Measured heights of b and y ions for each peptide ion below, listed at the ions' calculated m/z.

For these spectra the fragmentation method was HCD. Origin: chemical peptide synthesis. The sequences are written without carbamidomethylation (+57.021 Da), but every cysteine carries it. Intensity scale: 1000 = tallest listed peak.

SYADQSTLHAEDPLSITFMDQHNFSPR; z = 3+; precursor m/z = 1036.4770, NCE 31
175.119 <252>[y1] 251.103 <291>[b2] 272.172 <708>[y2] 322.140 <246>[b3] 359.204 <765>[y3]
379.191 <270>[y6^2] 437.167 <287>[b4] 500.733 <25>[y8^2] 502.228 <141>[b9^2] 506.272 <286>[y4]
565.225 <159>[b5] 566.254 <326>[y9^2] 620.315 <660>[y5] 639.788 <552>[y10^2] 652.257 <60>[b6]
659.781 <85>[b12^2] 690.312 <804>[y11^2] 746.854 <153>[y12^2] 753.305 <90>[b7] 757.374 <363>[y6]
764.849 <226>[b14^2] 790.370 <672>[y13^2] 866.389 <121>[b8] 885.433 <314>[y7] 895.438 <1000>[y15^2]
915.431 <283>[b17^2] 952.952 <308>[y16^2] 988.965 <91>[b18^2] 1000.460 <626>[y8] 1003.448 <606>[b9]
1052.991 <334>[y18^2] 1054.486 <242>[b19^2] 1074.485 <272>[b10] 1121.521 <424>[y19^2] 1131.500 <800>[y9]
1178.063 <97>[y20^2] 1203.528 <105>[b11] 1228.587 <114>[y21^2] 1244.558 <49>[b22^2] 1272.103 <33>[y22^2]
1278.568 <381>[y10] 1318.555 <432>[b12] 1336.132 <177>[y23^2] 1379.616 <791>[y11] 1393.646 <109>[y24^2]
1429.164 <34>[y25^2] 1492.700 <110>[y12] 1510.696 <29>[y26^2] 1528.691 <158>[b14] 1579.732 <274>[y13]
1728.807 <19>[b16] 1789.869 <29>[y15] 1829.855 <11>[b17]

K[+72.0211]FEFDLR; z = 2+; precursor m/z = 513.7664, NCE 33
175.119 <642>[y1] 288.203 <1000>[y2] 348.192 <189>[b2] 403.230 <73>[y3] 477.234 <156>[b3]
550.298 <330>[y4] 679.341 <869>[y5] 739.330 <19>[b5] 826.409 <675>[y6]

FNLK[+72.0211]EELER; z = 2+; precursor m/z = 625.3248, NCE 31
175.119 <1000>[y1] 262.119 <773>[b2] 273.648 <21>[y4^2] 304.162 <117>[y2] 375.203 <314>[b3]
417.246 <110>[y3] 438.227 <222>[y6^2] 494.769 <121>[y7^2] 546.288 <252>[y4] 575.319 <26>[b4]
675.331 <512>[y5] 704.361 <53>[b5] 833.404 <9>[b6] 875.447 <546>[y6] 946.488 <14>[b7]
988.531 <539>[y7] 1102.574 <96>[y8]

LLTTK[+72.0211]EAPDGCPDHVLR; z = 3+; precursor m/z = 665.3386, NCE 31
175.119 <788>[y1] 227.175 <1000>[b2] 288.203 <542>[y2] 328.223 <95>[b3] 368.709 <378>[y6^2]
387.271 <46>[y3] 415.237 <79>[b7^2] 477.235 <99>[y8^2] 524.330 <246>[y4] 639.357 <138>[y5]
736.410 <618>[y6] 853.906 <123>[b15^2] 896.441 <17>[y7] 953.462 <59>[y8] 1041.546 <9>[b9]
1236.579 <9>[y11]

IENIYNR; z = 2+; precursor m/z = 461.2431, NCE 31
175.119 <153>[y1] 243.134 <339>[b2] 283.158 <10>[y4^2] 289.162 <105>[y2] 340.180 <16>[y5^2]
357.177 <161>[b3] 452.225 <373>[y3] 470.261 <12>[b4] 565.309 <141>[y4] 679.352 <1000>[y5]
747.367 <7>[b6] 808.395 <427>[y6]

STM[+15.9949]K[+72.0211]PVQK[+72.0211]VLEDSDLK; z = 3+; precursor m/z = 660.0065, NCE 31
147.113 <241>[y1] 189.087 <113>[b2] 260.197 <498>[y2] 268.623 <14>[b4^2] 317.149 <153>[b5^2]
336.122 <118>[b3] 366.683 <13>[b6^2] 375.224 <248>[y3] 410.208 <24>[y7^2] 462.256 <224>[y4]
530.771 <122>[b8^2] 536.238 <379>[b4] 559.801 <8>[y9^2] 577.283 <174>[y5] 580.305 <336>[b9^2]
633.291 <182>[b5] 673.364 <31>[y11^2] 706.325 <610>[y6] 732.360 <233>[b6] 819.409 <1000>[y7]
821.949 <37>[y13^2] 859.911 <20>[b14^2] 860.418 <170>[b7] 918.478 <411>[y8] 1060.534 <47>[b8]
1118.594 <150>[y9] 1159.603 <92>[b9] 1246.652 <26>[y10] 1345.721 <7>[y11]

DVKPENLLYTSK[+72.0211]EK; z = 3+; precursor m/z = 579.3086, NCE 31
147.113 <401>[y1] 215.103 <74>[b2] 276.155 <173>[y2] 285.150 <84>[b5^2] 342.172 <114>[b6^2]
398.714 <64>[b7^2] 414.211 <109>[y6^2] 440.250 <37>[b4] 476.271 <255>[y3] 563.304 <354>[y4]
569.293 <73>[b5] 584.316 <31>[y9^2] 587.311 <5>[b10^2] 664.351 <611>[y5] 683.336 <456>[b6]
697.364 <59>[y11^2] 761.412 <39>[y12^2] 795.406 <7>[b13^2] 796.420 <432>[b7] 827.415 <1000>[y6]
909.504 <122>[b8] 940.499 <196>[y7] 1053.583 <6>[y8]

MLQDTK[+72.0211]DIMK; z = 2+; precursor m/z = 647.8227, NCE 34
147.113 <660>[y1] 245.132 <418>[b2] 278.153 <415>[y2] 373.190 <71>[b3] 391.237 <312>[y3]
506.264 <402>[y4] 706.380 <246>[y5] 807.428 <588>[y6] 922.455 <1000>[y7] 1050.514 <663>[y8]
1163.598 <149>[y9]

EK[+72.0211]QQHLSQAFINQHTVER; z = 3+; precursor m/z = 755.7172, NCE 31
175.119 <1000>[y1] 304.162 <374>[y2] 321.172 <48>[y5^2] 330.166 <305>[b2] 362.175 <78>[b5^2]
403.230 <174>[y3] 442.223 <12>[y7^2] 458.225 <85>[b3] 462.233 <78>[b7^2] 498.765 <47>[y8^2]
504.278 <513>[y4] 526.262 <126>[b8^2] 561.781 <105>[b9^2] 586.283 <14>[b4] 635.315 <419>[b10^2]
641.337 <671>[y5] 715.363 <130>[y12^2] 723.342 <165>[b5] 769.395 <265>[y6] 836.426 <79>[b6]
840.434 <95>[y14^2] 883.438 <965>[y7] 923.458 <185>[b7] 931.961 <82>[b15^2] 968.493 <316>[y16^2]
981.495 <143>[b16^2] 996.522 <254>[y8] 1051.517 <196>[b8] 1068.551 <90>[y17^2] 1122.554 <209>[b9]
1143.591 <80>[y9] 1214.628 <160>[y10] 1269.622 <145>[b10] 1342.686 <40>[y11] 1429.718 <22>[y12]
1542.802 <11>[y13]

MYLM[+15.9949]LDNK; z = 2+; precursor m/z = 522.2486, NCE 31
147.113 <310>[y1] 261.156 <868>[y2] 295.111 <521>[b2] 376.183 <421>[y3] 408.195 <180>[b3]
489.267 <498>[y4] 555.231 <104>[b4] 636.302 <479>[y5] 749.386 <1000>[y6] 783.342 <4>[b6]
912.450 <444>[y7]

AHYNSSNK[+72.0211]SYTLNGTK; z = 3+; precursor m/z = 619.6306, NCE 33
147.113 <145>[y1] 209.103 <733>[b2] 248.160 <72>[y2] 305.182 <251>[y3] 372.167 <379>[b3]
398.714 <24>[y7^2] 419.225 <455>[y4] 486.210 <224>[b4] 487.720 <323>[b8^2] 531.236 <33>[b9^2]
532.309 <390>[y5] 542.288 <31>[y9^2] 573.242 <158>[b5] 633.357 <818>[y6] 660.274 <109>[b6]
774.317 <372>[b7] 796.420 <791>[y7] 883.452 <1000>[y8] 893.424 <44>[y15^2] 974.433 <117>[b8]
1061.465 <45>[b9] 1083.568 <96>[y9] 1197.611 <14>[y10]

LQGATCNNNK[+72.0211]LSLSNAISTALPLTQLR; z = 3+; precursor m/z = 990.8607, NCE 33
175.119 <122>[y1] 242.150 <163>[b2] 288.203 <23>[y2] 299.171 <88>[b3] 364.227 <33>[y6^2]
370.208 <45>[b4] 416.262 <42>[y3] 456.287 <36>[y8^2] 471.256 <15>[b5] 517.309 <47>[y4]
630.393 <27>[y5] 727.446 <1000>[y6] 840.530 <394>[y7] 911.567 <287>[y8] 1012.615 <226>[y9]
1099.647 <782>[y10] 1212.731 <332>[y11] 1283.768 <55>[y12] 1397.811 <65>[y13] 1484.843 <51>[y14]
1684.959 <17>[y16]

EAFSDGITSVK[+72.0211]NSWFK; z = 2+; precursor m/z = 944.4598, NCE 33
147.113 <191>[y1] 201.087 <540>[b2] 294.181 <344>[y2] 348.155 <109>[b3] 435.187 <24>[b4]
480.261 <248>[y3] 550.214 <22>[b5] 567.293 <369>[y4] 607.236 <66>[b6] 681.336 <428>[y5]
720.320 <30>[b7] 821.368 <29>[b8] 881.452 <592>[y6] 980.520 <192>[y7] 1067.552 <464>[y8]
1168.600 <1000>[y9] 1281.684 <120>[y10] 1338.705 <289>[y11] 1453.732 <151>[y12] 1540.764 <162>[y13]